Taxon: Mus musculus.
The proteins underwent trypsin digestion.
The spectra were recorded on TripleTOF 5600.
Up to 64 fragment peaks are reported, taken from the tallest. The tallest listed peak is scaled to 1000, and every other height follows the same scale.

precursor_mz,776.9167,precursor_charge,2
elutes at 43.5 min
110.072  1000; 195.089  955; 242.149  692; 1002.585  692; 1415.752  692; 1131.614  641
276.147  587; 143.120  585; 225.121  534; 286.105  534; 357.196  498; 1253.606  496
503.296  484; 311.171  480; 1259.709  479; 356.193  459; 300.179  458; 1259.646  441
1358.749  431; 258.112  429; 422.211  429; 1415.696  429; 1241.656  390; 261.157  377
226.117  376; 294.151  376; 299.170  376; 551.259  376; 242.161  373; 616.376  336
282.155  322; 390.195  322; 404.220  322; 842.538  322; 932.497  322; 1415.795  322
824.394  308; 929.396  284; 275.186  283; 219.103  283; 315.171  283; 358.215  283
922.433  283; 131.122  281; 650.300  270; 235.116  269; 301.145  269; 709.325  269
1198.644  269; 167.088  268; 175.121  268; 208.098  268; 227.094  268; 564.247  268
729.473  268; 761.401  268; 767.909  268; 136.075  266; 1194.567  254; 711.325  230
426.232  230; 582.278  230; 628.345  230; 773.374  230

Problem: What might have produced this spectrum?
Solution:
1) HGVQEC[Carbamidomethyl]ILLVTQR 99%

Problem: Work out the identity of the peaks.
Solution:
mz,ion
110.072,imm(H)
175.121,y1
195.089,b2
276.147,b3-H2O
294.151,b3
404.220,y3
422.211,b4
503.296,y4
551.259,b5
616.376,y5
729.473,y6
767.909,parent-H2O++
842.538,y7
1002.585,y8
1131.614,y9
1241.656,y10-H2O
1358.749,y11
1415.752,y12